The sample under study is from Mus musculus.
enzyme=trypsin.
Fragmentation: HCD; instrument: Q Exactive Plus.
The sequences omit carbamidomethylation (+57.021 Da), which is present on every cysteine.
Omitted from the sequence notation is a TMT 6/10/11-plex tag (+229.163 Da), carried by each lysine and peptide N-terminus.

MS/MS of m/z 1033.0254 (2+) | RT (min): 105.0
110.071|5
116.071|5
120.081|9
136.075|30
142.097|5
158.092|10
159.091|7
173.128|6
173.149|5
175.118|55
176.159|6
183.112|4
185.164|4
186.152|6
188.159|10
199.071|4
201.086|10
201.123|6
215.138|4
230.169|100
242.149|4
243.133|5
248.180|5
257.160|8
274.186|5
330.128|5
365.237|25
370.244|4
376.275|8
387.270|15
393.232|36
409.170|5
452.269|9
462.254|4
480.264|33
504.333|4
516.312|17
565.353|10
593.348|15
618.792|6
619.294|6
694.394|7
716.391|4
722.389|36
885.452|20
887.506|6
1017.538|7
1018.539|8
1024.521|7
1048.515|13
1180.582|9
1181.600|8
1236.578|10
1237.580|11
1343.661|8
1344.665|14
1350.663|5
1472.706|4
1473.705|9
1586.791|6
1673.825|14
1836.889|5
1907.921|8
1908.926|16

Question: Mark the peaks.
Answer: 175.118: y1 +R, 274.186: y2 +V, 387.270: y3 +L, 516.312: y4 +E, 716.391: y6 +AE, 1017.538: y9 +MGL, 1343.661: y11 +YY, 1472.706: y12 +E, 393.232: b1 +Y, 480.264: b2 +S, 593.348: b3 +L, 722.389: b4 +E, 885.452: b5 +Y, 1048.515: b6 +Y, 1236.578: b8 +MG, 158.092: y1-NH3, 257.160: y2-NH3, 370.244: y3-NH3, 462.254: b2-H2O, 365.237: a1, 452.269: a2, 565.353: a3, 694.394: a4, 1024.521: precursor-NH3^2+, 173.128: internal SL-CO, 183.112: internal SL-H2O, 201.086: internal AE, 201.123: internal SL, 215.138: internal LE-CO, 242.149: internal GLA, 243.133: internal LE, 330.128: internal AEE, 136.075: immonium Y, 230.169: cleaved tag, 1018.539: y9 iso1, 1237.580: b8 iso1, 1344.665: y11 iso1

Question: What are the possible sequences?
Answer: YSLEYYMGLAEELVR
Probability correct: 0.99

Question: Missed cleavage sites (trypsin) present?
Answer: Zero missed sites.

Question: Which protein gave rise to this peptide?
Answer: Pyruvate carboxylase, mitochondrial (Pc, Q05920), residues 718 to 732; number of other genes with the same peptide: 1.

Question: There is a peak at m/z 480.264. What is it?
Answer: At m/z 480.264 the ion is b2, which denotes the first 2 residues (YS), charge 1+.